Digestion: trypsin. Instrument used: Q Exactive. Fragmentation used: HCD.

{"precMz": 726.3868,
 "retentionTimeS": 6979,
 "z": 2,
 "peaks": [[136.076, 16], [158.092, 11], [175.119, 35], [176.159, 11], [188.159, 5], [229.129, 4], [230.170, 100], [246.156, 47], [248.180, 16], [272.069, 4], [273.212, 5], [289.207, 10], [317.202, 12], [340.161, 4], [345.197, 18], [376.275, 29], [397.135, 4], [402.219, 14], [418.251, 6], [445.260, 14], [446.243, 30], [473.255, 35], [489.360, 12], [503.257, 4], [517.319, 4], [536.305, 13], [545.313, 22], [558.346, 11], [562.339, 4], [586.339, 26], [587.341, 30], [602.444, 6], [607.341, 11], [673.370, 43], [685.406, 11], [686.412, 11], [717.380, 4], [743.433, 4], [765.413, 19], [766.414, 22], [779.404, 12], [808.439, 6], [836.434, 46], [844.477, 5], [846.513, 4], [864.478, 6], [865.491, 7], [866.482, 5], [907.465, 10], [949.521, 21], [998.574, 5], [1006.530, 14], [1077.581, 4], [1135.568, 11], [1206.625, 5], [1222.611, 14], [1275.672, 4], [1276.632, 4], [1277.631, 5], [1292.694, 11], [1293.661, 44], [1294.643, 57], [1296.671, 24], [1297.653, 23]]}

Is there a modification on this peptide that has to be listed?
Yes. Mods: a TMT 6/10/11-plex tag on the N-terminus.

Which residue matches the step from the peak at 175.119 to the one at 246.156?
Taking the difference yields 71.037, in agreement with alanine (A), residue mass 71.037.

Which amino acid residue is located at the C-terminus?
The residue is arginine (R).

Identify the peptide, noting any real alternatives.
(tmt)-SEVQYIQEAR
ID confidence: 99%

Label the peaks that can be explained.
230.170 whole tag, 246.156 y2, 836.434 b5, 673.370 b4, 175.119 y1, 446.243 b2, 545.313 b3, 949.521 b6, 136.076 imm(Y), 1006.530 y8, 779.404 y6, 317.202 b1, 1135.568 y9, 158.092 y1-NH3, 289.207 a1, 907.465 y7, 808.439 a5, 418.251 a2, 1206.625 b8, 503.257 y4, 1077.581 b7, 717.380 precursor-H2O++, 229.129 y2-NH3, 517.319 a3

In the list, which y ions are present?
y1, y2, y4, y6, y7, y8 and y9.

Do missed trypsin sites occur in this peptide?
None.

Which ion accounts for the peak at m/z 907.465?
m/z 907.465 corresponds to y7, i.e. the last 7 residues (QYIQEAR), charge 1+.